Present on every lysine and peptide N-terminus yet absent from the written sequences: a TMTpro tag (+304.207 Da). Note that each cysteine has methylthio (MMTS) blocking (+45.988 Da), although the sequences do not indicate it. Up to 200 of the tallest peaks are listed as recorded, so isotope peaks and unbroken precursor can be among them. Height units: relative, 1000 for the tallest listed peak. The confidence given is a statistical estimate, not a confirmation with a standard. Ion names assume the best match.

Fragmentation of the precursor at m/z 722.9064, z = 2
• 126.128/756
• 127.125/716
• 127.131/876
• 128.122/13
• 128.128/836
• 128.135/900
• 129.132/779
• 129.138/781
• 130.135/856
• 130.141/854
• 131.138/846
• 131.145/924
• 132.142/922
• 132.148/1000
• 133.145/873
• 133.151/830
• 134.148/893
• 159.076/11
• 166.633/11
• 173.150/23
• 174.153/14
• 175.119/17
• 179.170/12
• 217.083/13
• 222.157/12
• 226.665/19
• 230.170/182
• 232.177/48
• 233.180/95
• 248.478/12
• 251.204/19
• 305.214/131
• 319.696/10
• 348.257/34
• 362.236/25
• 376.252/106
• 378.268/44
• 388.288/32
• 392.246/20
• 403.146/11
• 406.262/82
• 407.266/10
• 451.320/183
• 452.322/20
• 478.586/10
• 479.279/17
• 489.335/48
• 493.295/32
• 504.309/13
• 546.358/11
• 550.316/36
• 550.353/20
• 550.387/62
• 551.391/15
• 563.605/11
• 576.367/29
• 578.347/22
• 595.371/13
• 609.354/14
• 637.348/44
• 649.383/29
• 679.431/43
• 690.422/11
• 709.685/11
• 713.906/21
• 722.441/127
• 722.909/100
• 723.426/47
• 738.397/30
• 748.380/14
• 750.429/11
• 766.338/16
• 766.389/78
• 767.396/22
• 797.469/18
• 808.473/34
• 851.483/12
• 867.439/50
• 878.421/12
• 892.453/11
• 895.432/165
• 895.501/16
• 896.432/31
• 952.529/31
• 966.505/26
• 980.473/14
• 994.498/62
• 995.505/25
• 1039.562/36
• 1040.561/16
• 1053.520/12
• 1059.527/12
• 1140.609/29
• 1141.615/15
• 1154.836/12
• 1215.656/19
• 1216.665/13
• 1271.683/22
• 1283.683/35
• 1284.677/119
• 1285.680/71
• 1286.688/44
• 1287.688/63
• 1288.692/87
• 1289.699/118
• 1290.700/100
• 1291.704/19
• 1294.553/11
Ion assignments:
126.128: tag reporter
127.125: tag reporter
127.131: tag reporter
128.122: tag reporter
128.128: tag reporter
128.135: tag reporter
129.132: tag reporter
129.138: tag reporter
130.135: tag reporter
130.141: tag reporter
131.138: tag reporter
131.145: tag reporter
132.142: tag reporter
132.148: tag reporter
133.145: tag reporter
133.151: tag reporter
134.148: tag reporter
305.214: cleaved tag
378.268: a1
403.146: internal-GSEE
406.262: b1
407.266: b1 M+1
451.320: y1
452.322: y1 M+1
493.295: b2
550.316: b3
550.387: y2
551.391: y2 M+1
609.354: a4
637.348: b4
679.431: y3
713.906: prec-18^2
722.909: prec^2
738.397: a5
748.380: b5-18
766.389: b5
767.396: b5 M+1
808.473: y4
867.439: a6
895.432: b6
895.501: y5
896.432: b6 M+1
952.529: y6
966.505: a7
994.498: b7
995.505: b7 M+1
1039.562: y7
1040.561: y7 M+1
Possible sequences:
1) TSGSEEVK (firm, 99%)
PTMs: only the fixed ones
Calculated mass: 1443.8066 Da
Error: -5.8 ppm
Taxon: Homo sapiens
Measured neutral mass: 1443.798 Da
Specificity: one end was not made by the enzyme

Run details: This one is from Homo sapiens. The protease used was trypsin. MS/MS on Orbitrap Exploris 480, fragmentation by HCD.